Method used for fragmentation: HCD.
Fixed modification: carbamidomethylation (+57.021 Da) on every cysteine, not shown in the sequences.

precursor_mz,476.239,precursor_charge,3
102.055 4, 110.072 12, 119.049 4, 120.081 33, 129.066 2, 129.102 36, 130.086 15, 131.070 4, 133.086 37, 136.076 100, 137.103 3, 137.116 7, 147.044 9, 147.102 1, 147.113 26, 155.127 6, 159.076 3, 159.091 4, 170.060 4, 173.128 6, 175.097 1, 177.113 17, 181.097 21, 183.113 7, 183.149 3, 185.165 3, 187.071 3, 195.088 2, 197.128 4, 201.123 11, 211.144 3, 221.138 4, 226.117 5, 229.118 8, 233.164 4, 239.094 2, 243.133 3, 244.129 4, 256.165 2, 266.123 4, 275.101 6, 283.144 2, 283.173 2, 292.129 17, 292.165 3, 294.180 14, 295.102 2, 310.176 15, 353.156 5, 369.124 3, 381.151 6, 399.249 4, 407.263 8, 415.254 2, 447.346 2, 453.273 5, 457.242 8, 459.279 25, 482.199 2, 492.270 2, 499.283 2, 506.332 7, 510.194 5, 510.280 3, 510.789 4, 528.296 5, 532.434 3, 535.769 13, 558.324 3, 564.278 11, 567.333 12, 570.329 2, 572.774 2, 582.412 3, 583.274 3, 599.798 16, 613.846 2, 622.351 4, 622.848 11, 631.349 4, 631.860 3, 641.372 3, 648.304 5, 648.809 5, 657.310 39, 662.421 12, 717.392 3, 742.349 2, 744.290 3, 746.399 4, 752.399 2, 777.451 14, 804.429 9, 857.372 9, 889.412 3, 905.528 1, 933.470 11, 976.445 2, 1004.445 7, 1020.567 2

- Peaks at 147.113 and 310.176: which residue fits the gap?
  The gap is 163.063, which matches tyrosine (Y), residue mass 163.063.

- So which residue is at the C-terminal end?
  Lysine (K)

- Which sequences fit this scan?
  IDAGHESFLFYK (0.99)

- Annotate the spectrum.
  136.08: Imm-Y
657.31: y11²⁺
129.10: y1-H2O
120.08: Imm-F
147.11: y1
599.80: y10²⁺
310.18: y2
130.09: y1-NH3
535.77: y8²⁺
110.07: Imm-H
933.47: y7
201.12: a2
564.28: y9²⁺
804.43: y6
857.37: b8
229.12: b2
457.24: y3
381.15: int(DAGH)
648.81: y11-H2O²⁺ iso1
648.30: y11-H2O²⁺
102.06: Imm-E
266.12: int(AGH)
717.39: y5
159.08: int(DA-CO)
292.17: y2-H2O
187.07: int(DA)
195.09: int(GH)
570.33: y4
129.07: int(AG)

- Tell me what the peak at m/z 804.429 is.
  You are looking at y6 at m/z 804.429, which corresponds to the last 6 residues (SFLFYK), charge 1+.